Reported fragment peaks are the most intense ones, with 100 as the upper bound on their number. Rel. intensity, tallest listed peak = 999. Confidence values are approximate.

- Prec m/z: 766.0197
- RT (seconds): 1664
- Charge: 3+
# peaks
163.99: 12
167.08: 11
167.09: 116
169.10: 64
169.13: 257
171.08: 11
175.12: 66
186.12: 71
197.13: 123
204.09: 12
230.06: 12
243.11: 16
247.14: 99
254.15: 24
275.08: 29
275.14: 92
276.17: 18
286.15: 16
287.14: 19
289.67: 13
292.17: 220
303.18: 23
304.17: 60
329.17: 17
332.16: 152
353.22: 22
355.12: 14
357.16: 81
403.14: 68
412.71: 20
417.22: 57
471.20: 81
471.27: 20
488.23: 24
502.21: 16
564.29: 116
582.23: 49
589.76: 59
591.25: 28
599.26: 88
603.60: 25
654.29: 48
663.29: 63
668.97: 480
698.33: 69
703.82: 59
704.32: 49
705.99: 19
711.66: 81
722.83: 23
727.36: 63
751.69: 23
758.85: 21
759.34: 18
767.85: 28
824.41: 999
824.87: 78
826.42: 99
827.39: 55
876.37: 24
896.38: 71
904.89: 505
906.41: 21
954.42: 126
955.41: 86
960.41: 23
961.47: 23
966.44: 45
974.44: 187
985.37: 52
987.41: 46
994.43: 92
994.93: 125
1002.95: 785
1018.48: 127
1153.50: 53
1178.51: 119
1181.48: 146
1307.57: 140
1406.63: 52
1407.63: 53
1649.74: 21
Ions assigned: PV-CO internal at 169.13, y1 at 175.12, PV internal at 197.13, NQ internal at 243.11, C(+57.02)N internal at 275.08, b2-NH3 at 275.14, y2-NH3 at 286.15, b2 at 292.17, y2 at 303.18, C(+57.02)H(+57.02) internal at 355.12, PVC(+57.02) internal at 357.16, C(+57.02)NQ internal at 403.14, y6^2+ at 412.71, y3 at 417.22, PVC(+57.02)N internal at 471.20, b4-NH3 at 471.27, VC(+57.02)NQ internal at 502.21, y4 at 564.29, y8^2+ at 589.76, PVC(+57.02)NQ internal at 599.26, y9^2+ at 654.29, y15^3+ at 668.97, PVC(+57.02)NQV internal at 698.33, y10^2+ at 703.82, y5 at 727.36, y11-H2O^2+ at 758.85, y11-NH3^2+ at 759.34, y11^2+ at 767.85, y6 at 824.41, y12^2+ at 824.87, y13-NH3^2+ at 896.38, y13^2+ at 904.89, y14^2+ at 954.42, y15-NH3^2+ at 994.43, y15-NH3^2+ M+1 at 994.93, y15^2+ at 1002.95, y7 at 1018.48, y8 at 1178.51, y9 at 1307.57, y10 at 1406.63, y10 M+1 at 1407.63
Best match: YKPVC(+57.02)NQVEC(+57.02)H(+57.02)PYFNQR
Certainty: very likely, 90%
Modifications: carbamidomethylation on C5, carbamidomethylation on C10 and carbamidomethylation on H11
Formula: C100H146N30O29S2
Mass error: +2.6 ppm
Bonds covered: 15 of 16

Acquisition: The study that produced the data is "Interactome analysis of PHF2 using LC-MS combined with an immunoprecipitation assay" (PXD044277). The specimen is from Homo sapiens. Proteolysis: trypsin. Fragmentation by HCD; spectra measured on Q Exactive.